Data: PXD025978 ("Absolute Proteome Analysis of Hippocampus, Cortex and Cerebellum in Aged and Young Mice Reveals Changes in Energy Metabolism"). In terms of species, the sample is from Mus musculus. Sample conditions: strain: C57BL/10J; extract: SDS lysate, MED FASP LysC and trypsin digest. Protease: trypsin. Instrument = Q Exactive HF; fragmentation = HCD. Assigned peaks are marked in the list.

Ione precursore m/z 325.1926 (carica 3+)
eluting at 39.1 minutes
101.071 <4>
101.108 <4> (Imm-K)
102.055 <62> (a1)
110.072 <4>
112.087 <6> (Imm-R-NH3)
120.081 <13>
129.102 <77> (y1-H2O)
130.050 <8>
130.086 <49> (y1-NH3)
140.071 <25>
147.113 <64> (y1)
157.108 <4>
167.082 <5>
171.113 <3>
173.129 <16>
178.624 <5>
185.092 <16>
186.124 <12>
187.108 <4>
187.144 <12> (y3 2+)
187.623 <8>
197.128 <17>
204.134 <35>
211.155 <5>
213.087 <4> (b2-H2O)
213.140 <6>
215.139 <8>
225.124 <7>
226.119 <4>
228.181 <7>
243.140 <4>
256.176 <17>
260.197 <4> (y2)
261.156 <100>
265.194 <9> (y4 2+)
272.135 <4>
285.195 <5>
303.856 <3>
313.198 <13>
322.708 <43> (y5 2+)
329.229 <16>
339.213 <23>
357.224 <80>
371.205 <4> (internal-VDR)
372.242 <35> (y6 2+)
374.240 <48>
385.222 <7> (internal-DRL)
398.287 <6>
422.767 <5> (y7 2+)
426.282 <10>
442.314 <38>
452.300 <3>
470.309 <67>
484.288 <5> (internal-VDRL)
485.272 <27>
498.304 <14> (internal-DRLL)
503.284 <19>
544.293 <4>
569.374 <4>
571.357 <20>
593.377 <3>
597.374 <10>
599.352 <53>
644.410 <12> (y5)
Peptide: ETVDRLLK
Conf.: 0.90
Modified residues: none
Calculated monoisotopic mass: 972.5604 Da
Matched intensity: 34%
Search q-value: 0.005
Precursor neutral mass: 972.556 Da